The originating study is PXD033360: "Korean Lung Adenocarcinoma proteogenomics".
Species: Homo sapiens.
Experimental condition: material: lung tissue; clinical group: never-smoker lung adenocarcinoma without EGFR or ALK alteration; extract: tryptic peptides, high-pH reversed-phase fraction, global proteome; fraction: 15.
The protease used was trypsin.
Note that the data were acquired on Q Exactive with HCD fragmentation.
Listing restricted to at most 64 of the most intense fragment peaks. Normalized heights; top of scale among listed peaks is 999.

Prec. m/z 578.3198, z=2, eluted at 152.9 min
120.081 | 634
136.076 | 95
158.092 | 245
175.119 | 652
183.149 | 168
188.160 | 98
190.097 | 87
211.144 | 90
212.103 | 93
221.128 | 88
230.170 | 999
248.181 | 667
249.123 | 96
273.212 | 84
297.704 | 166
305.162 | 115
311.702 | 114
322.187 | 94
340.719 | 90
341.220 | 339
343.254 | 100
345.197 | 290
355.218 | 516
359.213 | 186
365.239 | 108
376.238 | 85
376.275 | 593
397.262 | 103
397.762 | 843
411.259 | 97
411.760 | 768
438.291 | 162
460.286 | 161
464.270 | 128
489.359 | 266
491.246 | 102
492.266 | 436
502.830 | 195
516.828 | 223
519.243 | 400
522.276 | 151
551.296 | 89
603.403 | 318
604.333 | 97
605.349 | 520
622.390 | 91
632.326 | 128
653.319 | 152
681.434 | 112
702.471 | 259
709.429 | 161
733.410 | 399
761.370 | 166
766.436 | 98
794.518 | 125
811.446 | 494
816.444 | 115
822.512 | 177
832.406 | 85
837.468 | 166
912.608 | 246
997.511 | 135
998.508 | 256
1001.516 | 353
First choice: (tmt)-DFLQTFR
Match confidence: high
Competing matches: none close
Mods: a TMT 6/10/11-plex tag on the N-terminus
Monoisotopic mass: 1154.6287 Da
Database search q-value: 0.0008
Taxon: Homo sapiens
Measured neutral mass: 1154.625 Da
Peak assignments: [(120.081, "imm. F"), (158.092, "y(1)-NH3+"), (175.119, "y(1)+"), (230.170, "intact tag"), (305.162, "y(2)-NH3+"), (322.187, "y(2)+"), (345.197, "b(1)+"), (464.270, "a(2)+"), (492.266, "b(2)+"), (551.296, "y(4)+"), (605.349, "b(3)+"), (733.410, "b(4)+"), (811.446, "y(6)+"), (816.444, "b(5)-H2O+")]